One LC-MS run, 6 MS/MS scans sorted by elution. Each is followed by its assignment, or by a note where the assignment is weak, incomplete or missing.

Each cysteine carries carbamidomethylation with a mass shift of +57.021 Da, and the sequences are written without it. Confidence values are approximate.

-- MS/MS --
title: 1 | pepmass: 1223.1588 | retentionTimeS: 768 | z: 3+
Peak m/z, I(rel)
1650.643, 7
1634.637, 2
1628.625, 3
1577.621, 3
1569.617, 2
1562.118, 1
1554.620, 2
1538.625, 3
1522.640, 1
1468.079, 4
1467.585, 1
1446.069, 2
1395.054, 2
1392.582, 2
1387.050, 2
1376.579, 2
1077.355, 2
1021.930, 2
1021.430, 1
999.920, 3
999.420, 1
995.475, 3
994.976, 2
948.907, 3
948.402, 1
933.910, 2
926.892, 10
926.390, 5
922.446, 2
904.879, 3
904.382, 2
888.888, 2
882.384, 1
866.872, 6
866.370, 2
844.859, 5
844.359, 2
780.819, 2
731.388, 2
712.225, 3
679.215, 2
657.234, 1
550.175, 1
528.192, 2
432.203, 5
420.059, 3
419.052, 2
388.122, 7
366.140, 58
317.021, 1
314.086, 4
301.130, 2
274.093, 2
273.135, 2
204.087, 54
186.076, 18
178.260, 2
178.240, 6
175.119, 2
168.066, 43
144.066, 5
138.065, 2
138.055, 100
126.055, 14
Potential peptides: unassigned
Neutral mass: 3666.455 Da

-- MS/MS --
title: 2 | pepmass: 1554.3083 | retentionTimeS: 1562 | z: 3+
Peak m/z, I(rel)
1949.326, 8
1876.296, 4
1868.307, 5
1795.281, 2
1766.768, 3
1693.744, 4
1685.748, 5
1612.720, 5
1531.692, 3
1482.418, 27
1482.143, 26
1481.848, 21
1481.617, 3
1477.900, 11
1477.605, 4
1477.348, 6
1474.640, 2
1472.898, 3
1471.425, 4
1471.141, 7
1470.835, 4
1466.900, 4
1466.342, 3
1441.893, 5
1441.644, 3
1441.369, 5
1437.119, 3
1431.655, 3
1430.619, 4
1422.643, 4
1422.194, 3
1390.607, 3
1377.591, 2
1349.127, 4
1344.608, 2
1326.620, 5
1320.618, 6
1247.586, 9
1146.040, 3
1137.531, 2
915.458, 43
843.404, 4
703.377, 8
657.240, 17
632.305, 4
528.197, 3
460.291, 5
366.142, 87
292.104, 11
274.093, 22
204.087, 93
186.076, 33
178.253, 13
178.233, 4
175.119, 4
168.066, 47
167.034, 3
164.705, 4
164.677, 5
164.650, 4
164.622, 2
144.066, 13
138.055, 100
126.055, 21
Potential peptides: unassigned
Neutral mass: 4659.903 Da

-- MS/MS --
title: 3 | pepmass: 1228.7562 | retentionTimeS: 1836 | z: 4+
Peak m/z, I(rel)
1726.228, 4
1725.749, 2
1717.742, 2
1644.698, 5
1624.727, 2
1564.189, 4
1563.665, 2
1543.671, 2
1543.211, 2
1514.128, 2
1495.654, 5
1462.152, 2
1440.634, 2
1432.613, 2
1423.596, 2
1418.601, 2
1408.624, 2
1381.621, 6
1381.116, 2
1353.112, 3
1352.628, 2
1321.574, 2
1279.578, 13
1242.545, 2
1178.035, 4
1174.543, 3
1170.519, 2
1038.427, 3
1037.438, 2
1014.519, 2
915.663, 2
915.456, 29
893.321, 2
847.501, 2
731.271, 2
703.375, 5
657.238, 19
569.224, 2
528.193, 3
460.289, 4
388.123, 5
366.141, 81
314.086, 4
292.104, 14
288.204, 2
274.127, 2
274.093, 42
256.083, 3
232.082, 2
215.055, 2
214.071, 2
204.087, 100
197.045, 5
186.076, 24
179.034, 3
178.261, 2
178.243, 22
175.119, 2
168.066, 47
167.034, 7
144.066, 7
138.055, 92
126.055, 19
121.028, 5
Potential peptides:
1. GLTFQQNASSM[+15.9949]CVPDQDTAIR with an N-glycan of about 2556 Da, composition not settled, taking the precursor as the M+1 isotope peak	90%
Neutral mass: 4910.996 Da
Peaks accounted for: [(175.12, "y1"), (288.20, "y2"), (460.29, "y4"), (703.38, "y6"), (915.46, "y8"), (1014.52, "y9"), (1408.62, "y12"), (1495.65, "y13"), (1440.63, "b13"), (1423.60, "b13-17"), (138.06, "ox HexNAc fragment"), (144.07, "ox HexNAc fragment"), (168.07, "ox HexNAc-2H2O"), (186.08, "ox HexNAc-H2O"), (204.09, "ox HexNAc"), (366.14, "ox HexHexNAc"), (528.19, "ox Hex2HexNAc"), (1178.04, "Y0^2"), (1279.58, "Y1^2"), (1381.12, "Y2^2"), (1462.15, "Y3^2")]

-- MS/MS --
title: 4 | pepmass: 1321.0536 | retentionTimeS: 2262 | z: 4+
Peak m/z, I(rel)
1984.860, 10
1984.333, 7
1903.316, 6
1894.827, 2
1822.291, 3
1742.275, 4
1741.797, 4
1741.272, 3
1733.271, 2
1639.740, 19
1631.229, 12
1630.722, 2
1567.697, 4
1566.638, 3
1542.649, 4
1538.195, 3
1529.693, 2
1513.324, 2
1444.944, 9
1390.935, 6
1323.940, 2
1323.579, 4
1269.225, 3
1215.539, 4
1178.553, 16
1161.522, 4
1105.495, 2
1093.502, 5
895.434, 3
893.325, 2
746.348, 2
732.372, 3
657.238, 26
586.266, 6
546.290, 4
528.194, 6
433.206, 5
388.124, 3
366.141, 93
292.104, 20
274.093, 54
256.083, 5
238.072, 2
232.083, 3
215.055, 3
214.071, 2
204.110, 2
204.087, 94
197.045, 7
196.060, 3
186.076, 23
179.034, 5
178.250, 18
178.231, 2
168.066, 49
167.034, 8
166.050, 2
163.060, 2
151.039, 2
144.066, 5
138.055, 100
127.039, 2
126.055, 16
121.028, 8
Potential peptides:
1. QGFGNVATNTDGKN[+2204.7724]YCGLPGEYWLGNDK via the M+1 peak	90%
Calculated monoisotopic mass: 5279.1553 Da
Share of listed intensity explained: 74%
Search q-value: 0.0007
Taxon: Homo sapiens
Neutral mass: 5280.185 Da (M+1 peak)
Peaks accounted for: [(433.21, "y4"), (546.29, "y5"), (732.37, "y6"), (895.43, "y7"), (1178.55, "y10"), (1105.50, "b11"), (1161.52, "y10-17"), (586.27, "b6-17"), (138.06, "ox HexNAc fragment"), (144.07, "ox HexNAc fragment"), (168.07, "ox HexNAc-2H2O"), (186.08, "ox HexNAc-H2O"), (204.09, "ox HexNAc"), (274.09, "ox NeuAc-H2O"), (292.10, "ox NeuAc"), (366.14, "ox HexHexNAc"), (528.19, "ox Hex2HexNAc"), (657.24, "ox HexHexNAcNeuAc"), (1093.50, "Y1^3"), (1269.23, "Y4^3"), (1538.20, "Y0^2"), (1639.74, "Y1^2"), (1741.27, "Y2^2")]

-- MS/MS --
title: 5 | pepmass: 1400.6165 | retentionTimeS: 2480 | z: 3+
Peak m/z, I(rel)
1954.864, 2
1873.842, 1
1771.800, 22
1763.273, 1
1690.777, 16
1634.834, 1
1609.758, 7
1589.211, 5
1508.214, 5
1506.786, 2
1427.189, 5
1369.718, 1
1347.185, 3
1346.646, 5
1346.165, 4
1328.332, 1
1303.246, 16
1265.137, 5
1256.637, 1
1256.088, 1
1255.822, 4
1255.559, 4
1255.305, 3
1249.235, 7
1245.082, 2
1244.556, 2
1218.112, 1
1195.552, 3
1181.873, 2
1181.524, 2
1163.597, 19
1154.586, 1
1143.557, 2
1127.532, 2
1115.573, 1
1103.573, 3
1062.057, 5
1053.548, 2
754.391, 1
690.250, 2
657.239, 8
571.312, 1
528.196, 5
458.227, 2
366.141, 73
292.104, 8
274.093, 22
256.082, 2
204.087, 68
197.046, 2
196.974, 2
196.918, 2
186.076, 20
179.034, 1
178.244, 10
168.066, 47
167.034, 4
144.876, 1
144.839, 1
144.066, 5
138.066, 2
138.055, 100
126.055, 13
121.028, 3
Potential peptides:
1. VDKDLQSLEDILHQVEN[+2075.7299]K via the M+1 peak	90%
Calculated monoisotopic mass: 4197.8205 Da
Share of listed intensity explained: 71%
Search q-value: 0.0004
Taxon: Homo sapiens
Neutral mass: 4198.828 Da (M+1 peak)
Peaks accounted for: [(754.39, "y6"), (458.23, "b4"), (571.31, "b5"), (1143.56, "b10"), (1256.64, "b11"), (1369.72, "b12"), (1506.79, "b13"), (1634.83, "b14"), (138.06, "ox HexNAc fragment"), (144.07, "ox HexNAc fragment"), (168.07, "ox HexNAc-2H2O"), (186.08, "ox HexNAc-H2O"), (204.09, "ox HexNAc"), (274.09, "ox NeuAc-H2O"), (292.10, "ox NeuAc"), (366.14, "ox HexHexNAc"), (528.20, "ox Hex2HexNAc"), (657.24, "ox HexHexNAcNeuAc"), (1062.06, "Y0^2"), (1163.60, "Y1^2"), (1265.14, "Y2^2"), (1346.17, "Y3^2"), (1427.19, "Y4^2"), (1508.21, "Y5^2")]

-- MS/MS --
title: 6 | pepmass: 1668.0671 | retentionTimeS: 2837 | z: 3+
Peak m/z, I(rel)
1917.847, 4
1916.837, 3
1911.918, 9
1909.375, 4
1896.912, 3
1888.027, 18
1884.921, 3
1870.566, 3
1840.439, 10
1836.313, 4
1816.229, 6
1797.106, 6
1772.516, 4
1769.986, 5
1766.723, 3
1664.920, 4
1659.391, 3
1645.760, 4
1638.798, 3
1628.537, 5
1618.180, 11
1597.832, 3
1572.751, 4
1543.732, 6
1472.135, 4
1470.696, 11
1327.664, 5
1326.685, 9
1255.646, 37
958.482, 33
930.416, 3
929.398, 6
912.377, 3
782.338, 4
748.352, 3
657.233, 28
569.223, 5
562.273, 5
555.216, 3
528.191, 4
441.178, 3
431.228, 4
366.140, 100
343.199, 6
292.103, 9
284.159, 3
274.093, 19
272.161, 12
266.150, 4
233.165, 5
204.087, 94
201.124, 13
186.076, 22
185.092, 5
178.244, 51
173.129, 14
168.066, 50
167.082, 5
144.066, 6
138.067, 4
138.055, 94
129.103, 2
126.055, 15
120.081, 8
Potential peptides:
1. NPNNDQVFPN[+2262.8143]GTLAPSIPIWGGSWR via the M+2 peak	90%
Calculated monoisotopic mass: 4999.1552 Da
Share of listed intensity explained: 73%
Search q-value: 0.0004
Taxon: Homo sapiens
Neutral mass: 5001.179 Da (M+2 peak)
Peaks accounted for: [(562.27, "y5"), (748.35, "y6"), (431.23, "y7^2"), (958.48, "y8"), (1255.65, "y11"), (1326.69, "y12"), (1597.83, "y15"), (555.22, "b5"), (782.34, "b7"), (929.40, "b8"), (912.38, "b8-17"), (138.06, "ox HexNAc fragment"), (144.07, "ox HexNAc fragment"), (168.07, "ox HexNAc-2H2O"), (186.08, "ox HexNAc-H2O"), (204.09, "ox HexNAc"), (274.09, "ox NeuAc-H2O"), (292.10, "ox NeuAc"), (366.14, "ox HexHexNAc"), (528.19, "ox Hex2HexNAc"), (657.23, "ox HexHexNAcNeuAc"), (1470.70, "Y1^2"), (1543.73, "Y1+Fuc^2"), (167.08, "PS-18 internal"), (173.13, "SI-28 internal"), (185.09, "PS internal"), (201.12, "SI internal"), (272.16, "GTL internal"), (120.08, "imm F")]

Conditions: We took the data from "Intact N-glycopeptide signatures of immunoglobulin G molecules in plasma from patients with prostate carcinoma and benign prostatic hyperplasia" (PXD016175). Sample source (organism): Homo sapiens. Plasma IgG purified, digested by FASP (DTT reduction, IAA alkylation, trypsin), intact N-glycopeptides enriched with HILIC, label-free LC-MS/MS on Orbitrap Fusion Lumos (52 min gradient); pGlyco 2.0 and MaxQuant analysis. Conditions of this sample: material: blood plasma, purified IgG; clinical group: benign prostatic hyperplasia; extract: HILIC N-glycopeptide enrichment. Digestion of the proteins employed trypsin. Fragmentation: HCD; instrument: Orbitrap Fusion Lumos.